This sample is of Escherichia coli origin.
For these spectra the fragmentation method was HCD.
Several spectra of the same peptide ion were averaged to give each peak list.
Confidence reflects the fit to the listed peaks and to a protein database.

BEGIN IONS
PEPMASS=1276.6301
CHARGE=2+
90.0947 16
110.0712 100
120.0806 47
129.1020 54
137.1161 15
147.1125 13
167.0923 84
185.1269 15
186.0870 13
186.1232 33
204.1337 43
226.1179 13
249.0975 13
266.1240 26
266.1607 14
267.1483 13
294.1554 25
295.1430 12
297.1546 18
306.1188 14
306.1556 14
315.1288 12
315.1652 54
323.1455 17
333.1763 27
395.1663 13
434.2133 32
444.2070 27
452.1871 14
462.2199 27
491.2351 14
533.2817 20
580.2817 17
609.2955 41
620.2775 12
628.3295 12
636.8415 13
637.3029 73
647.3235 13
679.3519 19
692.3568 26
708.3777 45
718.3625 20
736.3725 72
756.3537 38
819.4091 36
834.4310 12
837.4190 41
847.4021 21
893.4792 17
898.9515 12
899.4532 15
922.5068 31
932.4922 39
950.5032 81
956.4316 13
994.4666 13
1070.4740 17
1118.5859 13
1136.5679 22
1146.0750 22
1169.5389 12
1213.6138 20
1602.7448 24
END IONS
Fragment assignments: y(1) +K = 147.11; y(2) +G = 204.13; y(3) +E = 333.18; y(4) +E = 462.22; y(6) +FF = 756.35; y(8) +AE = 956.43; y(9) +N = 1070.47; y(10) +V = 1169.54; y(14) = 1602.74; b(2) +GK = 186.12; b(3) +E = 315.17; b(5) +QH(cam) = 637.30; b(6) +V = 736.37; b(7) +T = 837.42; b(8) +I = 950.50; b(10) +PA = 1118.59; b(11)²⁺ +H = 628.33; b(12)²⁺ +Q = 692.36; b(15)²⁺ +VNA = 834.43; b(16)²⁺ +E = 898.95; y(1)-H2O = 129.10; y(4)-H2O = 444.21; b(3)-H2O = 297.15; b(5)-NH3 = 620.28; b(6)-H2O = 718.36; b(7)-H2O = 819.41; b(8)-H2O = 932.49; a(6) = 708.38; a(8) = 922.51; int NA = 186.09; int HQ = 266.12; int H(cam)V-CO = 266.16; int FF-CO = 267.15; int H(cam)V = 294.16; int FF = 295.14; int PAH = 306.16; int NAE = 315.13; int QH(cam) = 323.15; int PAHQ = 434.21; int EQH(cam) = 452.19; int PAHQV = 533.28; int KEQH(cam) = 580.28; int PAHQVN = 647.32; H immonium = 110.07; F immonium = 120.08; b(16)²⁺ isotope = 899.45
Leading candidate: GKEQH(cam)VTIPAHQVNAEFFEEGK, tentative; GK(cam)EQHVTIPAHQVNAEFFEEGK, doubtful
These differ only in where the modification sits.
Protein match: Glutamine synthetase (glnA, P0A9C5)
Protein positions: 27-48
Protein's organism: Escherichia coli